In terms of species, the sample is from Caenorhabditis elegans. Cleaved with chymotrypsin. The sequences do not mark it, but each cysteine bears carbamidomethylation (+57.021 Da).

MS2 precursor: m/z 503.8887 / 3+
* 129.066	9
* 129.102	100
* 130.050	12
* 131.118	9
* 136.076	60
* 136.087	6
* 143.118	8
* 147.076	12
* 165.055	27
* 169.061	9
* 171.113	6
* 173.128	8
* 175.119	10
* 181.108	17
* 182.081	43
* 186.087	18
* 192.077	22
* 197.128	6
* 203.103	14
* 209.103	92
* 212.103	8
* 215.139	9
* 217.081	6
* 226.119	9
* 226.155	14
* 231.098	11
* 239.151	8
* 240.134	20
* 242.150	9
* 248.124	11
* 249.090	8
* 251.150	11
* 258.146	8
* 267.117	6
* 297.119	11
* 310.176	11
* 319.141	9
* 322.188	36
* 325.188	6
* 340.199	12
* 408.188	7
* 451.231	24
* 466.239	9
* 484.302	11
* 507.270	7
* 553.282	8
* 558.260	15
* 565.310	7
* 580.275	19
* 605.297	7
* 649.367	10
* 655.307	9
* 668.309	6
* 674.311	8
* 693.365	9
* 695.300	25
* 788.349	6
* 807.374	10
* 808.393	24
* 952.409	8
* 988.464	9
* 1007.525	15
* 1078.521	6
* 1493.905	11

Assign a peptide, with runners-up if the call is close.
1) AHLEEDEQKTM(ox)Y (0.99)

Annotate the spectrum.
182.08 = y1 +Y, 558.26 = y4 +KTM(ox), 408.19 = y6^2 +EQ, 209.10 = b2 +AH, 322.19 = b3 +L, 451.23 = b4 +E, 226.12 = b4^2, 580.28 = b5 +E, 695.30 = b6 +D, 952.41 = b8 +EQ, 668.31 = y5-H2O, 181.11 = a2, 136.08 = imm. Y

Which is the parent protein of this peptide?
cAMP-dependent protein kinase regulatory subunit (kin-2, P30625), residues 124 to 135.